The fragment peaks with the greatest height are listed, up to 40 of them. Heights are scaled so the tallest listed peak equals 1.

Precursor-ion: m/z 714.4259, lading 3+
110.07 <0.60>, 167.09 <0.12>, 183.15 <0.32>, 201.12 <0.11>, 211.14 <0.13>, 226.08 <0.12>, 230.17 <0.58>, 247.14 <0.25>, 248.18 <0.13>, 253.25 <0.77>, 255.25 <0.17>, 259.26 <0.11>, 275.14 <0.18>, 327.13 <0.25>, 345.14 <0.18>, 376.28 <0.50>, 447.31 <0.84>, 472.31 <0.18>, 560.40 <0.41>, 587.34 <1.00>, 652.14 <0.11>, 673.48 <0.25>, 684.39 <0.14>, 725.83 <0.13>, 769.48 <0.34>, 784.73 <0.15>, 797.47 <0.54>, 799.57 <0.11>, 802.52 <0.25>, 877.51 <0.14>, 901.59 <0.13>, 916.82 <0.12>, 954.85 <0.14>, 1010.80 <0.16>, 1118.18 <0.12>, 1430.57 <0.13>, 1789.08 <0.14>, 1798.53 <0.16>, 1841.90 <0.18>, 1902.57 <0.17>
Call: NK(+229.16)DPINETVVELLAK(+229.16)
How sure: 99%
Modified residues: a TMT 6/10/11-plex tag on K2 and a TMT 6/10/11-plex tag on K15; Error: +2.3 ppm; Intensity explained: 58%; Backbone bonds with an ion: 10 of 14; From protein: Myosin heavy chain 6/7 (MGAL_10B042719, A0A8B6H7X6); Protein positions: 2192-2206; Protein's organism: Mytilus galloprovincialis; Neutral mass: 2140.256 Da
Peak annotations: {"int(PI-CO)": 183.15, "int(TV)": 201.12, "int(PI)": 211.14, "cleaved tag": 230.17, "int(NET-H2O)": 327.13, "int(NET)": 345.14, "y1": 376.28, "y2": 447.31, "b2": 472.31, "y3": 560.40, "b3": 587.34, "y4": 673.48, "b4": 684.39, "a5": 769.48, "b5": 797.47, "y5": 802.52, "y6": 901.59}

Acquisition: Biological source: Mytilus galloprovincialis. Proteins were proteolysed with trypsin. The mass spectrometer was LTQ Orbitrap Elite.